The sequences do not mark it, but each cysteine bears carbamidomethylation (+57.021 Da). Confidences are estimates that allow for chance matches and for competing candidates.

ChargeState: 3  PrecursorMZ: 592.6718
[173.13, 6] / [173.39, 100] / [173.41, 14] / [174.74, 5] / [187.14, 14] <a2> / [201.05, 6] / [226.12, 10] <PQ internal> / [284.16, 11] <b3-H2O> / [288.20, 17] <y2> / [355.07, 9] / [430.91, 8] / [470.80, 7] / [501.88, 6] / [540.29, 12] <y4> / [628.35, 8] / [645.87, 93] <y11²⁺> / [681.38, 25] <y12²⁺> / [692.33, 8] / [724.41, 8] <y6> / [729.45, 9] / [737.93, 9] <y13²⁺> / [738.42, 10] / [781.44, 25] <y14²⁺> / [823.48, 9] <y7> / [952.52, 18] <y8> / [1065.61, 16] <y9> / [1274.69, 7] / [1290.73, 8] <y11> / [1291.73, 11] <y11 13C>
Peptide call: LTSLAPQIEVALHDLR
ID confidence: 99%
Modifications: none; Elemental formula: C79H134N22O24; Calculated monoisotopic mass: 1774.9941 Da; Share of listed intensity explained: 58%; Cleavages seen: 10 of 15; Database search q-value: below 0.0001; Species: Ferrimicrobium acidiphilum; Precursor neutral mass: 1774.994 Da; Order taken from the database: L1-T2, P6-Q7, A11-L12, H13-D14, L15-R16

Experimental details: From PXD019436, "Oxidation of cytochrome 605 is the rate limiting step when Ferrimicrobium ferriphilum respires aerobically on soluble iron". The sample was taken from Ferrimicrobium acidiphilum DSM 19497. The proteins had been digested by trypsin. Acquisition: HCD on Orbitrap Fusion.